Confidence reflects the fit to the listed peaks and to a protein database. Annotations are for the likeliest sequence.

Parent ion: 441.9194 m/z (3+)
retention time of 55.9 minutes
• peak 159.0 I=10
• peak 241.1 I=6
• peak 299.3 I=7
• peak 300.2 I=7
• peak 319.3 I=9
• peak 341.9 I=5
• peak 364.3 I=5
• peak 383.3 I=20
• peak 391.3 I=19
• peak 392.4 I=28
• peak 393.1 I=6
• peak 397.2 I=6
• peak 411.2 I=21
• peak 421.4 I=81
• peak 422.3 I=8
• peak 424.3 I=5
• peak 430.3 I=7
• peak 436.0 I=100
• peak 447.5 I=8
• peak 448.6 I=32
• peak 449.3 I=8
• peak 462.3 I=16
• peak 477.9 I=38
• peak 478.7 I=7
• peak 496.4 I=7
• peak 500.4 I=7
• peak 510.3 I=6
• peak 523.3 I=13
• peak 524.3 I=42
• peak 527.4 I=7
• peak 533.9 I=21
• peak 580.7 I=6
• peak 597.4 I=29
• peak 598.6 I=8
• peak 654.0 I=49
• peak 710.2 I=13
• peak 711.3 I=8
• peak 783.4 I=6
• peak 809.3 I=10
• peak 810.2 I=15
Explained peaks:
mz,ion
397.2,y3
510.3,y4
597.4,y5
299.3,y5++
783.4,y6
392.4,y6++
448.6,y7++
533.9,y9++
364.3,b6++
383.3,y6-H2O++
496.4,y8-H2O++
241.1,b2-NH3
411.2,b4-NH3
523.3,b5-H2O
436.0,precursor-H2O+++
159.0,imm(W)
Ranking:
1. QEGLLWSLHLK [99%]
Molecular formula: C62H98N16O16
Calculated mass: 1322.7347 Da
Precursor error: +1.3 ppm
Bonds covered: 6 of 10
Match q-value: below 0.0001
Source protein: Isocitrate dehydrogenase [NADP] (H641_08677, U1EUH2)
Protein positions: 242-252
Species: Cutibacterium granulosum
Observed mass: 1322.736 Da

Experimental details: The sample originates from Cutibacterium granulosum DSM 20700. The proteins were cleaved with trypsin. These are CID spectra acquired on Orbitrap Fusion Lumos. Low-resolution MS/MS; allow 0.5 m/z on fragment masses.